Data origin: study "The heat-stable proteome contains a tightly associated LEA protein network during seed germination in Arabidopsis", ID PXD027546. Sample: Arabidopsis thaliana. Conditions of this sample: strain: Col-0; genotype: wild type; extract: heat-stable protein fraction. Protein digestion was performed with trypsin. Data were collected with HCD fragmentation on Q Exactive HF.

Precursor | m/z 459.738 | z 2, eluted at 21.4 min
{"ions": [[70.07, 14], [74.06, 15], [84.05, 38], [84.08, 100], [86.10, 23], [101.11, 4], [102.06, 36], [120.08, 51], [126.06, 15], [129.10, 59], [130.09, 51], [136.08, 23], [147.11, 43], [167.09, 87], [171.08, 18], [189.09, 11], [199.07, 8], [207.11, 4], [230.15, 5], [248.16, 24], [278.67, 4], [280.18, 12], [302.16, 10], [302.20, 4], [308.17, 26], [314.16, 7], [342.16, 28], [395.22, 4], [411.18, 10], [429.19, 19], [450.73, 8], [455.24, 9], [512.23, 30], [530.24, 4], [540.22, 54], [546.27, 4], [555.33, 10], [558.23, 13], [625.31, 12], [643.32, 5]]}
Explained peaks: 84.08 [Imm-K-NH3], 129.10 [y1-H2O], 540.22 [b4-H2O], 120.08 [Imm-F], 130.09 [y1-NH3], 147.11 [y1], 84.05 [Imm-E-H2O], 102.06 [a1], 248.16 [y2], 86.10 [Imm-L/I], 429.19 [internal SFH(cam)], 74.06 [Imm-T], 558.23 [b4], 189.09 [a2], 411.18 [internal SFH(cam)-H2O], 555.33 [y4], 455.24 [internal FH(cam)I], 450.73 [p-H2O 2+], 199.07 [b2-H2O], 230.15 [y2-H2O], 395.22 [y6 2+], 530.24 [a4], 101.11 [Imm-K]
Possible peptides: {"ESFH(cam)ITK": "90%"}
Monoisotopic mass: 917.4607 Da; Backbone bonds with an ion: 5 of 6; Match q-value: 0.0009; Residues whose order the peaks leave open: S2-F3